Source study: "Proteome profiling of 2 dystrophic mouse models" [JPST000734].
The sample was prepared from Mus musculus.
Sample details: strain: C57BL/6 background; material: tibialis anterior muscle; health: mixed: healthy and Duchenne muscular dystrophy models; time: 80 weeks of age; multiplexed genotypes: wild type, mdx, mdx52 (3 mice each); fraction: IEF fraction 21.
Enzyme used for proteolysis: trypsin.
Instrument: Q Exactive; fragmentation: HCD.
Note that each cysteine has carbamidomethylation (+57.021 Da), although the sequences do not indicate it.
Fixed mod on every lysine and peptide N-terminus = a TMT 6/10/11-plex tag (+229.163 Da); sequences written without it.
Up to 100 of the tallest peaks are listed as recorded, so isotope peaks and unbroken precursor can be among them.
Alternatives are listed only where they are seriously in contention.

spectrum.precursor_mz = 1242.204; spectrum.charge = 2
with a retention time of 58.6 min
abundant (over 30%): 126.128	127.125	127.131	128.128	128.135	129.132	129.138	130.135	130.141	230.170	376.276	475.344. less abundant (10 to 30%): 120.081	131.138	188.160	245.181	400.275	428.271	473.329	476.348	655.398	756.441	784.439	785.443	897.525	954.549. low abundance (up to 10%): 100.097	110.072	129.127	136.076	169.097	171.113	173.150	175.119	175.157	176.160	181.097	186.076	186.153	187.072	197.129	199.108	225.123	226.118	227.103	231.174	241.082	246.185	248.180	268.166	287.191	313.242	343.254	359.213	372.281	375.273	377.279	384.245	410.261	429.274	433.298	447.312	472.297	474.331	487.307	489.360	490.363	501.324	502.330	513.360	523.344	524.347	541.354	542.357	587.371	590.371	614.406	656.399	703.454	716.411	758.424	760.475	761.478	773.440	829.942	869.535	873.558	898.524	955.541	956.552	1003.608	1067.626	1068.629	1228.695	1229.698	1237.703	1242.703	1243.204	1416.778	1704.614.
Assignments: y2 at 475.344, y3 at 590.371, y4 at 703.454, y5 at 760.475, y6 at 873.558, y9 at 1228.695, y11 at 1416.778, b2 at 428.271, b3 at 541.354, b4 at 655.398, b5 at 784.439, b6 at 897.525, b7 at 954.549, b8 at 1067.626, b2-H2O at 410.261, b3-H2O at 523.344, b10-H2O at 1237.703, a2 at 400.275, a3 at 513.360, a5 at 756.441, a6 at 869.535, tag ion at 230.170, reporter at 126.128, reporter at 127.125, reporter at 127.131, reporter at 128.128, reporter at 128.135, reporter at 129.127, reporter at 129.132, reporter at 129.138, reporter at 130.135, reporter at 130.141, reporter at 131.138, tag ion isotope at 231.174, b2 isotope at 429.274, y2 isotope at 476.348, b3-H2O isotope at 524.347, b3 isotope at 542.357, b4 isotope at 656.399, y5 isotope at 761.478, b5 isotope at 785.443, b6 isotope at 898.524, b8 isotope at 1068.629, y9 isotope at 1229.698
Call: PTLNELGISTPEELGLDKV
Probability correct: 98%
Modifications: only the fixed ones | Theoretical neutral mass: 2482.3936 Da | Share of listed intensity explained: 74% | Bonds covered: 13 of 18 | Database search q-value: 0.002 | Protein match: Cytochrome c oxidase subunit 5A, mitochondrial (Cox5a, P12787) | Protein positions: 128-146 | Taxon: Mus musculus | Measured neutral mass: 2482.393 Da | Residues the ladder does not order: P1-T2, S9-T10, P11-E13, K18-V19